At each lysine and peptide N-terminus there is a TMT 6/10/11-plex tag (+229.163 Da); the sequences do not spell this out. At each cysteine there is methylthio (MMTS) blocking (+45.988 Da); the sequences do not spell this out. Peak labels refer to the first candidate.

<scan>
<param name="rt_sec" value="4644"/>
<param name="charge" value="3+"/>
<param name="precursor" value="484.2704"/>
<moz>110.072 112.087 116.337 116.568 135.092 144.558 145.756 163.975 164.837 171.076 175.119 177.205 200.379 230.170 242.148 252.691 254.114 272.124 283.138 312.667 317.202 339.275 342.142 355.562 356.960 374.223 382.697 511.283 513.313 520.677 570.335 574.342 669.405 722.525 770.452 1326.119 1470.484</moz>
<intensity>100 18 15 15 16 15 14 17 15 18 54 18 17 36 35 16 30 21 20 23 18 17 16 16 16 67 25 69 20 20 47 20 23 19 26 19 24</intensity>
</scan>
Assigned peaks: {"175.119": "y1", "513.313": "y5", "570.335": "y6", "669.405": "y7", "770.452": "y8", "317.202": "b1", "374.223": "b2", "511.283": "b3", "312.667": "b4++", "382.697": "b6-H2O++", "171.076": "P[+15.9949]G internal", "242.148": "AGL internal", "254.114": "P[+15.9949]GT-H2O internal", "272.124": "P[+15.9949]GT internal", "283.138": "GPAG internal", "110.072": "H immonium", "112.087": "R-NH3 immonium", "230.170": "cleaved tag"}
Proposed peptide: SGHP[+15.9949]GTVGPAGLR
Posterior probability: 90%
Modified residues: oxidation on P4; Calculated monoisotopic mass: 1449.7891 Da; Protein's organism: Oryctolagus cuniculus; Neutral mass: 1449.789 Da; Residues the ladder does not order: P9-L12

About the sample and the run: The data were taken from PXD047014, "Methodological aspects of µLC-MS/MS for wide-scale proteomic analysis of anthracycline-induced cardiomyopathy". The analysed material came from Oryctolagus cuniculus. Sample conditions: strain: New Zealand White; material: left ventricular myocardium; tmt channels: daunorubicin-treated and saline control, 3 animals each. The peptides come from proteins digested with trypsin. Instrument and fragmentation method: Q Exactive, HCD.